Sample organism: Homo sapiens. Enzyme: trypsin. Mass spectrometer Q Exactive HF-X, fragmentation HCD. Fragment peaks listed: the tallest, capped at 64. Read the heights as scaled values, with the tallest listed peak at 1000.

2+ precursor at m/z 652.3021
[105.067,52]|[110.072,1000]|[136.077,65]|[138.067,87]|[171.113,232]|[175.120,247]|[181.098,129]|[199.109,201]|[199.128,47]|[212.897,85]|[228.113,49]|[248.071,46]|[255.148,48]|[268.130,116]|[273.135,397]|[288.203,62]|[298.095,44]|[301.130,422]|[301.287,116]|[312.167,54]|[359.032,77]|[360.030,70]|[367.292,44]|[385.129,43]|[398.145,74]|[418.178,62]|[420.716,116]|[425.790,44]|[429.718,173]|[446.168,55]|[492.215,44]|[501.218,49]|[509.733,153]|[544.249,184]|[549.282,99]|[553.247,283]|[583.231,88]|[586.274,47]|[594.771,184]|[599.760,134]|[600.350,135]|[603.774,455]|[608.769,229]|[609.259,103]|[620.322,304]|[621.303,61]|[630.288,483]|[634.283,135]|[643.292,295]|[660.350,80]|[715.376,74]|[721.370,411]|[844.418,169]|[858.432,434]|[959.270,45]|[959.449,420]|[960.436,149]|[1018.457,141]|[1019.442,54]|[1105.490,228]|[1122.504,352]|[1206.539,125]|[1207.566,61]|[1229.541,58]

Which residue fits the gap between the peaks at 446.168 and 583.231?
Between the peaks lies a gap of 137.063, matching histidine (H), for which the residue mass is 137.059.

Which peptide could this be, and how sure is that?
PTSC(cam)HTAC(cam)TLR
Confidence: confident, 99%

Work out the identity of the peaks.
- imm. H, 110.072
- a2, 171.113
- y1, 175.120
- b2-18, 181.098
- b2, 199.109
- int(SC(cam)), 248.071
- b3-18, 268.130
- y2, 288.203
- int(C(cam)H), 298.095
- int(SC(cam)H), 385.129
- a4, 418.178
- y7-18^2, 420.716
- y7^2, 429.718
- b4, 446.168
- y8-17^2, 501.218
- y8^2, 509.733
- y9-18^2, 544.249
- y4, 549.282
- y9^2, 553.247
- b5, 583.231
- y10-18^2, 594.771
- y10^2, 603.774
- y5, 620.322
- parent-18^2, 643.292
- y6, 721.370
- y7, 858.432
- y8, 1018.457
- y9, 1105.490
- y10, 1206.539

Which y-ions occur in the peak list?
y1, y2, y4, y5, y6, y7, y8, y9 and y10.

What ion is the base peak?
The ion observed at m/z 110.072 is imm. H. It represents the immonium ion of histidine.